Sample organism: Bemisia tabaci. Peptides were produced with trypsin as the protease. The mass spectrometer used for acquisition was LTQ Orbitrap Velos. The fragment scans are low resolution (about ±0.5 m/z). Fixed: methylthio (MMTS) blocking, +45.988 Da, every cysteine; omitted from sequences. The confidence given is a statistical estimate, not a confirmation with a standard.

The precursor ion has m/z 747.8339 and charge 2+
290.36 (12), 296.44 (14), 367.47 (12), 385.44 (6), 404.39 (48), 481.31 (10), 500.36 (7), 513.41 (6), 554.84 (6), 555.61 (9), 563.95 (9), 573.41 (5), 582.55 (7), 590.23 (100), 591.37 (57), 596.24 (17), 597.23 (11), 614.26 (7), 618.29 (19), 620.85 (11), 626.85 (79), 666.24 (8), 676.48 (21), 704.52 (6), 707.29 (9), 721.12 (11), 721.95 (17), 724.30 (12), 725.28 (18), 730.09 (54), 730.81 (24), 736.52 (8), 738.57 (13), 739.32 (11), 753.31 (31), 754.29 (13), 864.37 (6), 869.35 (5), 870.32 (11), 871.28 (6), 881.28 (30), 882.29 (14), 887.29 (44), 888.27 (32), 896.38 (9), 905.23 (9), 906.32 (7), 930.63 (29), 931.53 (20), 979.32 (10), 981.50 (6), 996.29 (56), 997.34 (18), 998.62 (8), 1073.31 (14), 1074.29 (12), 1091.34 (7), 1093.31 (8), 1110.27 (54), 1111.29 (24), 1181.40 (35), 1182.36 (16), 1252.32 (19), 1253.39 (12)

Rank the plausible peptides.
#1 ELAANDQYWNDR [99%]

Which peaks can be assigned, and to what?
y4+ at 590.23, y10++ at 626.85, y7+ at 996.29, y8+ at 1110.27, y3+ at 404.39, b8-H2O+ at 887.29, y9+ at 1181.40, b8-H2O+ M+1 at 888.27, y5+ at 753.31, y6+ at 881.28, y8+ M+1 at 1111.29, y10+ at 1252.32, y7+ M+1 at 997.34, b7-NH3+ at 725.28, b6-H2O+ at 596.24, y9+ M+1 at 1182.36, b9-H2O+ at 1073.31, y6+ M+1 at 882.29, parent-H2O++ at 738.57, y5+ M+1 at 754.29, b7-H2O+ at 724.30, y10+ M+1 at 1253.39, b5-H2O+ at 481.31, y7-NH3+ at 979.32, y8++ at 555.61, b8+ at 905.23, y8-NH3+ at 1093.31, b9+ at 1091.34, b6+ at 614.26, y6-NH3+ at 864.37

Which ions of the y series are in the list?
y3, y4, y5, y6, y7, y8, y9 and y10.

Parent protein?
MICOS complex subunit MIC19 (BEMITA_LOCUS908, A0A9P0A065), residues 69 to 80.